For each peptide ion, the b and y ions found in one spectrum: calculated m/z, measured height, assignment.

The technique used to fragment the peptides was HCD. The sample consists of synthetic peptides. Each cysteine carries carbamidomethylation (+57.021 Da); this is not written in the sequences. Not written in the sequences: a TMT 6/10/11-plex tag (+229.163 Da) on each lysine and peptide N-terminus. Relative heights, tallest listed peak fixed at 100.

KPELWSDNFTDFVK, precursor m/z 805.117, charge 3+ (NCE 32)
294.218	13	b1++
376.276	50	y1+
407.265	28	b3++
463.807	27	b4++
475.344	33	y2+
556.847	36	b5++
587.428	31	b1+
600.363	22	b6++
622.413	56	y3+
657.877	100	b7++
714.898	80	b8++
737.440	45	y4+
788.432	58	b9++
813.523	6	b3+
838.487	66	y5+
838.956	23	b10++
896.470	68	b11++
913.962	5	y13++
926.608	10	b4+
970.004	17	b12++
985.556	17	y6+
1019.538	12	b13++
1099.599	22	y7+
1112.687	7	b5+
1199.719	3	b6+
1214.625	10	y8+
1301.657	14	y9+
1314.746	5	b7+
1428.789	4	b8+
1487.737	4	y10+
1575.857	1	b9+
1600.821	2	y11+
1791.932	1	b11+
1826.916	4	y13+

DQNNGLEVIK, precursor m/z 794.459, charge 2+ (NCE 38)
345.197	75	b1+
376.276	100	y1+
473.256	27	b2+
489.360	50	y2+
587.299	24	b3+
588.428	31	y3+
701.342	23	b4+
717.471	23	y4+
758.363	31	b5+
830.555	5	y5+
871.447	24	b6+
887.576	16	y6+
1000.490	51	b7+
1099.558	26	b8+
1115.662	5	y8+
1212.642	10	b9+
1243.721	4	y9+

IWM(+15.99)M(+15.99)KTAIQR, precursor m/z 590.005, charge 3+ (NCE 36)
175.119	100	y1+
303.178	8	y2+
343.254	77	b1+
416.262	6	y3+
473.306	24	y6++
487.299	39	y4+
529.334	31	b2+
588.346	25	y5+
590.835	23	b5++
676.369	6	b3+
676.877	14	b7++
713.381	8	y9++
797.448	8	b9++

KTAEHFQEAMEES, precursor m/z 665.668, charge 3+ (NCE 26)
106.050	9	y1+
235.092	9	y2+
364.135	7	y3+
444.781	4	b4++
495.176	4	y4+
513.311	29	b5++
586.845	24	b6++
650.874	31	b7++
715.396	49	b8++
750.914	100	b9++
816.434	33	b10++
880.956	33	b11++
888.555	2	b4+
945.477	2	b12++

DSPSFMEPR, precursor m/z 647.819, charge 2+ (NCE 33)
175.119	10	y1+
272.172	100	y2+
345.197	22	b1+
432.229	11	b2+
532.255	1	y4+
616.314	6	b4+
679.323	1	y5+
763.382	12	b5+
863.408	6	y7+
894.423	12	b6+
950.440	11	y8+
1023.465	28	b7+
1120.518	1	b8+

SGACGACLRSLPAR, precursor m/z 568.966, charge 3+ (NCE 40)
172.108	2	y3++
175.119	100	y1+
246.156	5	y2+
317.202	9	b1+
343.209	41	y3+
374.224	13	b2+
406.759	6	y7++
445.261	28	b3+
456.293	16	y4+
486.774	2	y8++
522.293	2	y9++
543.325	47	y5+
550.803	8	y10++
581.787	21	b9++
605.291	17	b4+
625.303	33	b10++
630.819	6	y11++
662.313	51	b5+
666.337	4	y12++
681.845	32	b11++
694.848	16	y13++
730.371	17	b12++
733.350	37	b6+
765.890	21	b13++
893.381	18	b7+
1006.465	5	b8+

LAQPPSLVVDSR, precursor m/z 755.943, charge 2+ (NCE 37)
175.119	9	y1+
262.151	100	y2+
343.254	31	b1+
377.178	3	y3+
414.291	40	b2+
436.745	1	y8++
476.246	2	y4+
485.272	3	y9++
542.350	67	b3+
575.315	2	y5+
639.403	2	b4+
688.399	2	y6+
775.431	3	y7+
823.488	6	b6+
872.484	10	y8+
936.572	7	b7+
969.536	51	y9+
1035.640	4	b8+
1097.595	6	y10+
1134.708	1	b9+
1168.632	20	y11+
1249.735	9	b10+

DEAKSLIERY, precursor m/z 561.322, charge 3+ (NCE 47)
182.081	10	y1+
338.182	35	y2+
345.197	50	b1+
451.771	57	b4++
467.225	8	y3+
474.240	53	b2+
495.287	100	b5++
545.277	30	b3+
551.829	48	b6++
580.309	9	y4+
604.864	5	y8++
608.371	14	b7++
669.385	4	y9++
672.892	16	b8++
693.393	7	y5+
780.425	11	y6+
989.567	2	b5+

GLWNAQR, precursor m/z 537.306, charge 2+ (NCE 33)
175.119	100	y1+
287.192	23	b1+
400.276	46	b2+
488.258	8	y4+
586.355	38	b3+
674.337	15	y5+
700.398	46	b4+
771.435	31	b5+
899.494	23	b6+